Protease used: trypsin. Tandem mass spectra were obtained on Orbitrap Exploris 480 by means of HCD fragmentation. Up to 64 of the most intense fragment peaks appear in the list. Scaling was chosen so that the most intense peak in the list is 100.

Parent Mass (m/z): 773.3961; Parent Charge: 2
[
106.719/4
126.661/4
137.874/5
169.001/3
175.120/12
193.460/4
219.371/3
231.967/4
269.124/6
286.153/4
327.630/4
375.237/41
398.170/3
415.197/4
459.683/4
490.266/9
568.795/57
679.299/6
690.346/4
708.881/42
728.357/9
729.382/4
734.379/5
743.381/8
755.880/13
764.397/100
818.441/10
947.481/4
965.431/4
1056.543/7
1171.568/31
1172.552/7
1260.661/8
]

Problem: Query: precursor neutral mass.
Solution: (m/z − 1.00728) × 2 = 1544.778 Da.

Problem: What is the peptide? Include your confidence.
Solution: ERELAEKAEDLSR
Estimated confidence: very likely

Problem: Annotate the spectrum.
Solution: {"175.120": "y1", "269.124": "b2-NH3", "286.153": "b2", "375.237": "y3", "398.170": "b3-NH3", "415.197": "b3", "490.266": "y4", "690.346": "y6", "708.881": "y12(2+)", "728.357": "b6", "764.397": "p-H2O(2+)", "818.441": "y7", "947.481": "y8", "1056.543": "b9", "1171.568": "b10", "1260.661": "y11"}

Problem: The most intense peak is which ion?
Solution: The signal at m/z 764.397 is annotated p-H2O(2+): the whole peptide after loss of water.

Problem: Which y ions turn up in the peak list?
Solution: y1, y3, y4, y6, y7, y8, y11 and y12.

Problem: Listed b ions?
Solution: b2, b3, b6, b9 and b10.

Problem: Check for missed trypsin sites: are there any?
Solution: missed=2; after R2 and K7.